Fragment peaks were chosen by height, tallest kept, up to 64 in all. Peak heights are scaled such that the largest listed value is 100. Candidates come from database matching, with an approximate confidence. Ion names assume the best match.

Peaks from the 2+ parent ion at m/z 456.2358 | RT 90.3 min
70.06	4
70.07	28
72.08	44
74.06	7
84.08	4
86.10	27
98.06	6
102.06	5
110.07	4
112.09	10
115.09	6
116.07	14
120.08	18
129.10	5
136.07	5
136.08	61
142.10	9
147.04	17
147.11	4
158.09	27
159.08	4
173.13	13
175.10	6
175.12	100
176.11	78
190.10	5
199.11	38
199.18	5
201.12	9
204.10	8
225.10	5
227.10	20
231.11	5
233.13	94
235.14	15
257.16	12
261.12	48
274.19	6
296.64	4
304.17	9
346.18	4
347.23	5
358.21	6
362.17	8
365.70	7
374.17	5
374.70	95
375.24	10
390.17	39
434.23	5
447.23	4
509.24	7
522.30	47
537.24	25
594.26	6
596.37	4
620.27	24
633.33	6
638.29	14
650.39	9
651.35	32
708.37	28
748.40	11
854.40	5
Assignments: y1 +R (175.12), y4 +FIS (522.30), y5 +Q(+0.98) (651.35), y6 +P (748.40), y6^2 (374.70), b2 +YP (261.12), b3 +Q(+0.98) (390.17), b4 +F (537.24), y1-17 (158.09), y3-17 (358.21), y5-18 (633.33), y6-18^2 (365.70), a2 (233.13), a3 (362.17), a4 (509.24), parent-18^2 (447.23), internal IS-28 (173.13), internal PQ(+0.98)-28 (199.11), internal IS (201.12), internal PQ(+0.98) (227.10), internal PQ(+0.98)F (374.17), Imm-P (70.07), Imm-L/I (86.10), Imm-R-17 (112.09), Imm-F (120.08), Imm-Y (136.08)
Proposed peptide: YPQ(+0.98)FISR (high, 98%)
Modifications: deamidation on Q3; Theoretical neutral mass: 910.4549 Da; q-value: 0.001; From protein: 4-aminobutyrate aminotransferase, mitochondrial (ABAT, P80404); Organism: Homo sapiens; Measured neutral mass: 910.457 Da; Order not shown by the fragments: I5-S6

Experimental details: The study covers Caenorhabditis elegans and Homo sapiens. The protease here was trypsin. Instrument: Q Exactive HF (fragmentation by HCD).